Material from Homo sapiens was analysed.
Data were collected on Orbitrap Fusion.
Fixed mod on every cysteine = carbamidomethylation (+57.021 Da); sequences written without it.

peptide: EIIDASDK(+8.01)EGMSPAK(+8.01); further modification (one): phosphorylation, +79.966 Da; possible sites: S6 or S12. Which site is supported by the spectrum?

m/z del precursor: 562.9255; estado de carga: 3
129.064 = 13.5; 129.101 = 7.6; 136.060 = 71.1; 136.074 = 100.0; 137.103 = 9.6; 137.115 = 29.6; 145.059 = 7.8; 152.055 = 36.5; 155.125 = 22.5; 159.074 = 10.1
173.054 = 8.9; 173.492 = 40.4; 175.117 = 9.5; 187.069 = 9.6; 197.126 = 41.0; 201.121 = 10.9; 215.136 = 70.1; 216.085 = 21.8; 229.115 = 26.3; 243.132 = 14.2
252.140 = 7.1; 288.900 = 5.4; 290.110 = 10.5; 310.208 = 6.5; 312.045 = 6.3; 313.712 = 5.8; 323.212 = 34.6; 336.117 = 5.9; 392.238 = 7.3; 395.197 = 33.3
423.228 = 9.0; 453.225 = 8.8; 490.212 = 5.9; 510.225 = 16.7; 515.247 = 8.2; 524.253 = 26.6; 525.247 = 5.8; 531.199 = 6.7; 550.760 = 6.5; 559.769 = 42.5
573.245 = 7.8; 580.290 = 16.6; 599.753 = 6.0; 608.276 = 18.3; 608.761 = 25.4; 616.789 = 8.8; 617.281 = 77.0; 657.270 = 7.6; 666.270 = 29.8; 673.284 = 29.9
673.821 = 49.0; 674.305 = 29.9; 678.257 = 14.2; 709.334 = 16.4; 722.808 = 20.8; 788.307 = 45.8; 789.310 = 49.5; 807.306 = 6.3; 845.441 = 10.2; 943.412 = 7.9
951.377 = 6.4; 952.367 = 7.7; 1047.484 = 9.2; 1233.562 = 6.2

Fits S12, not S6: y4 at 490.212, y6 at 678.257 and y7 at 807.306. Site: S12. Peptide: EIIDASDK(+8.01)EGMS(+79.97)PAK(+8.01).

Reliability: secure
Interpreted peaks:
ion	m/z
y1-H2O	137.12
y1	155.13
internal AS	159.07
internal DA	187.07
internal ID-CO	201.12
a2	215.14
internal ID	229.12
b2	243.13
internal DK(+8.01)	252.14
y3	323.21
y4-H3PO4	392.24
y8-H3PO4²⁺	423.23
b4-H2O	453.23
y4	490.21
b5-H2O	524.25
b10-NH3²⁺	525.25
y11-H3PO4²⁺	559.77
y10²⁺	573.25
y6-H3PO4	580.29
y11-H2O²⁺	599.75
y11²⁺	608.76
y12-H3PO4²⁺	617.28
y12-H2O²⁺	657.27
y12²⁺	666.27
y13-H3PO4²⁺	673.82
y6	678.26
y7-H3PO4	709.33
y13²⁺	722.81
y7-H2O	789.31
y7	807.31
y8-H3PO4	845.44
y8	943.41
y10-H3PO4	1047.48
y12-H3PO4	1233.56